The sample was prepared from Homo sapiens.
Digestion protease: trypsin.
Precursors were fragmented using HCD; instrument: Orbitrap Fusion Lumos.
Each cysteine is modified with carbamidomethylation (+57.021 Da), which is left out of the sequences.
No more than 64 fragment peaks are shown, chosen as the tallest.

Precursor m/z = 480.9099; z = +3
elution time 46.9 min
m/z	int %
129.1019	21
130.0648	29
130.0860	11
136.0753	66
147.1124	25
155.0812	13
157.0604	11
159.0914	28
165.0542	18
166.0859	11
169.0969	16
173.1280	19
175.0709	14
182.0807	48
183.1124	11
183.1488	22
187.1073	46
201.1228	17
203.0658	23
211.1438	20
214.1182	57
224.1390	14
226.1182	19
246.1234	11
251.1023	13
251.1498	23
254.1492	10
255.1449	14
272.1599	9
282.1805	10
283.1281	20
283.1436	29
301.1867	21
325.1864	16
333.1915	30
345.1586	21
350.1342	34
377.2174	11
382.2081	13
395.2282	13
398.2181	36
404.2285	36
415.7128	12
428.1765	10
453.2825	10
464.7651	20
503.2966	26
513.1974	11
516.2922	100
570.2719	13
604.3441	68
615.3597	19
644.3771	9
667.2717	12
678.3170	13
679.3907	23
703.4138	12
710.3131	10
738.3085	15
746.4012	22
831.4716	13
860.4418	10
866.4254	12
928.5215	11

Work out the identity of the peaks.
129.1019 y_1-H2O, 130.0860 y_1-NH3, 136.0753 Imm-Y, 147.1124 y_1, 159.0914 Imm-W, 175.0709 a_2, 203.0658 b_2, 226.1182 internal PGA, 254.1492 internal AVT-H2O, 272.1599 internal AVT, 325.1864 internal PGAV, 333.1915 y_2, 350.1342 b_3, 404.2285 y_3, 464.7651 y_9 2+, 503.2966 y_4, 513.1974 b_4, 604.3441 y_5, 667.2717 b_6, 703.4138 y_6, 710.3131 a_7, 738.3085 b_7, 831.4716 y_8, 928.5215 y_9

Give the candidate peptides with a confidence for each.
SDFYPGAVTVAWK 0.99

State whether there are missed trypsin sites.
No site was missed.

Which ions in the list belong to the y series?
y1, y2, y3, y4, y5, y6, y8 and y9.